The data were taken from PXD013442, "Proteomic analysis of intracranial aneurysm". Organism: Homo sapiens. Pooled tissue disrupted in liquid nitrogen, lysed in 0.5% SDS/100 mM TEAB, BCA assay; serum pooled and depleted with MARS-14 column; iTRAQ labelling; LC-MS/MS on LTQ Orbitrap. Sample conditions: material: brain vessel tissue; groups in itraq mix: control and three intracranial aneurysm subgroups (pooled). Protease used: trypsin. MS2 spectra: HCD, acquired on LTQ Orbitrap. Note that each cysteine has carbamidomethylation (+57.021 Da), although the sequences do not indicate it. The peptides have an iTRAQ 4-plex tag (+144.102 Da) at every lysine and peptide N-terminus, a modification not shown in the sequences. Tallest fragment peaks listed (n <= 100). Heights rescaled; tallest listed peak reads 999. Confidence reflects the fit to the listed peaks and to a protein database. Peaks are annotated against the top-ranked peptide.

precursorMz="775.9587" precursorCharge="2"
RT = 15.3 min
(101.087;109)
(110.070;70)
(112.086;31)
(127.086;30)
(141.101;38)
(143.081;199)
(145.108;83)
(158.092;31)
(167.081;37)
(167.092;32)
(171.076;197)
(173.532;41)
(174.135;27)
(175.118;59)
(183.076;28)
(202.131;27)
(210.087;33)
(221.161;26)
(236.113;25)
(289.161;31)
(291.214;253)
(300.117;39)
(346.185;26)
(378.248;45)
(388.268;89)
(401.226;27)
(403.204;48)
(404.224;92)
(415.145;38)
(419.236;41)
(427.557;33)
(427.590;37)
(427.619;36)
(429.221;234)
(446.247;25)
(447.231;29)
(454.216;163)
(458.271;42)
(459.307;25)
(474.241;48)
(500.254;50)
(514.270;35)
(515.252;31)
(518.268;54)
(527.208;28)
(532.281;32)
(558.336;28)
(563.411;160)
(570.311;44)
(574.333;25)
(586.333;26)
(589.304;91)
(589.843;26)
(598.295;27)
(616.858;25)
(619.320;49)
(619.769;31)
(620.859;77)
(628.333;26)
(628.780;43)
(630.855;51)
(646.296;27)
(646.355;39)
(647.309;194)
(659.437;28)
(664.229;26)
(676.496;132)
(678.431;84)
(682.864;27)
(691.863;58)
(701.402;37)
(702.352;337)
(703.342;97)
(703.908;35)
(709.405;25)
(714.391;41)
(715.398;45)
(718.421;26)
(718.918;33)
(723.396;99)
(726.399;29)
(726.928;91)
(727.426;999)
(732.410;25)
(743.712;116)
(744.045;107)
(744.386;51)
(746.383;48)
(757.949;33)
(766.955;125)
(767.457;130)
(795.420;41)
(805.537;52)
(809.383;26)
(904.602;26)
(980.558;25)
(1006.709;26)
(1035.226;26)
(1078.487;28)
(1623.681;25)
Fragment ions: 291.214 -> y1 +K | 563.411 -> y2 +K | 676.496 -> y3 +L | 805.537 -> y4 +E | 904.602 -> y5 +V | 202.131 -> b1 +G | 289.161 -> b2 +S | 346.185 -> b3 +G | 447.231 -> b4 +T | 518.268 -> b5 +A | 647.309 -> b6 +E | 746.383 -> b7 +V | 630.855 -> b10 2+ +ELK | 429.221 -> b4-H2O | 500.254 -> b5-H2O | 174.135 -> a1 | 419.236 -> a4 | 619.320 -> a6 | 766.955 -> parent-H2O 2+ | 145.108 -> whole tag | 767.457 -> parent-H2O 2+ M+1
Proposed sequence: GSGTAEVELKK, probability 0.99
Modifications: only the fixed ones
Calculated monoisotopic mass: 1549.9041 Da
Error: -0.8 ppm
Bond coverage: 10 of 10
Source protein: Pyruvate kinase PKM (PKM, P14618)
Species: Homo sapiens
Observed mass: 1549.903 Da
Order taken from the database: none